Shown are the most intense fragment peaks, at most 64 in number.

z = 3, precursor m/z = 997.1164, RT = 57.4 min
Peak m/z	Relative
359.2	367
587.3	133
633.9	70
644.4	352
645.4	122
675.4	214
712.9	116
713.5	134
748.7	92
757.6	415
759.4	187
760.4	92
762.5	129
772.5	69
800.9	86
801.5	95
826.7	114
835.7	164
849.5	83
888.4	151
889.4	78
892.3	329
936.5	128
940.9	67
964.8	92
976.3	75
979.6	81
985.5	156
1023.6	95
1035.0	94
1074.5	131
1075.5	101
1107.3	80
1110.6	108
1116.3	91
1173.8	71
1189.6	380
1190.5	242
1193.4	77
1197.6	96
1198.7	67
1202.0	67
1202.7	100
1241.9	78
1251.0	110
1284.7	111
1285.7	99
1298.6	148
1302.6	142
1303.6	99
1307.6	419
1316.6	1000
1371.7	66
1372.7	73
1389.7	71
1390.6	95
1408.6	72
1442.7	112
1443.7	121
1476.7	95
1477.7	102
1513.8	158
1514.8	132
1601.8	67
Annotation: b26++ (1316.6); b15++ (757.6); y11 (1189.6); y3 (359.2); y6 (644.4); b18-H2O++ (892.3); y11 13C (1190.5); b5 (675.4); y7 (759.4); b15 (1513.8); y8 (888.4); y12 (1302.6); y5 (587.3); b15 13C (1514.8); y10 (1074.5); b6 (762.5); b8 (936.5); y6 13C (645.4); b14 13C (1443.7); b14-H2O++ (712.9); b14 (1442.7); b12 (1284.7); b25++ (1251.0); b10 (1110.6); y14 13C (1477.7); y10 13C (1075.5); b12 13C (1285.7); y12 13C (1303.6); b11 (1197.6); b9 (1023.6); y14 (1476.7); y7 13C (760.4); b22++ (1116.3); b16++ or y16-H2O++ (800.9); b7 (849.5); y8 13C (889.4); y13-NH3 (1372.7); y13 (1389.7); b23++ (1173.8); b11 13C (1198.7); y16-NH3 (1601.8); b24++ (1202.0)
Peptide matches: {"(+229.16)-ASSSLSSSSSSSSAASSLDADEDGPMPSR": "near certain"}
Modified residues: a TMT 6/10/11-plex tag on the N-terminus | Elemental formula: C114[13C]4H194N33[15N]O54S | Theoretical neutral mass: 2988.3305 Da | Error: -1.0 ppm | Organism: Homo sapiens | Stretches of unproven order: A1-L5, S13-A14, A20-D21, P27-R29

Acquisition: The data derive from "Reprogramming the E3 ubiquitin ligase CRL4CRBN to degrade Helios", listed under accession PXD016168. This one is from Homo sapiens. Conditions of this sample: run type: fraction series; strain: Jurkat; material: cells; health: T-cell acute lymphoblastic leukemia cell line; time: 4 hours; tmt channels: vehicle (DMSO) x3, ALV1 1 µM, ALV2 1 µM; fraction: 16. Digestion protease: trypsin. Recorded with CID fragmentation (instrument: Orbitrap Fusion Lumos). Fragments were measured at unit resolution, so match them within 0.5 m/z.